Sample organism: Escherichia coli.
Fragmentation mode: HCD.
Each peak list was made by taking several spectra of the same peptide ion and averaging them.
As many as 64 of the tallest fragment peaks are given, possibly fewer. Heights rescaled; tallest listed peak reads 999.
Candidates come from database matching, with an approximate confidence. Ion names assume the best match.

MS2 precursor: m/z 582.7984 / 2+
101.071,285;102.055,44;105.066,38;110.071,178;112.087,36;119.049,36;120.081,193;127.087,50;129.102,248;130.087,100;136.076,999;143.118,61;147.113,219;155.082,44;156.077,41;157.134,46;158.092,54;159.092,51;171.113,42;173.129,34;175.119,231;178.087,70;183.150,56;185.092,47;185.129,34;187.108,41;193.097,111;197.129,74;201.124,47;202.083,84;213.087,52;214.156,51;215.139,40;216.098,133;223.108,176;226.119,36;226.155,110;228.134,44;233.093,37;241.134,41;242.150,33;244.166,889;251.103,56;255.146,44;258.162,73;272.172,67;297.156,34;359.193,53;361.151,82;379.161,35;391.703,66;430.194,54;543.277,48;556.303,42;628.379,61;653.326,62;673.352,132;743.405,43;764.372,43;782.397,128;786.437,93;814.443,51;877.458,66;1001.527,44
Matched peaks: 147.11 [y1], 244.17 [y2], 359.19 [y3], 673.35 [y6], 786.44 [y7], 1001.53 [y9], 251.10 [b2], 379.16 [b3], 129.10 [y1-H2O], 130.09 [y1-NH3], 226.16 [y2-H2O], 233.09 [b2-H2O], 361.15 [b3-H2O], 223.11 [a2], 173.13 [int. LS-CO], 185.09 [int. DP-CO], 201.12 [int. LS], 202.08 [int. SN], 213.09 [int. DP], 214.16 [int. QL-CO], 216.10 [int. SQ], 228.13 [int. NL], 242.15 [int. QL], 430.19 [int. SNLD], 101.07 [imm Q], 136.08 [imm Y]
Interpretation: YSQLSNLDPK
Confidence: confident
Also possible: -
Mods: none
Molecular formula: C51H81N13O18
Monoisotopic mass: 1163.5823 Da
Bonds covered: 7 of 9
Species: Escherichia coli
Residues the ladder does not order: S5-L7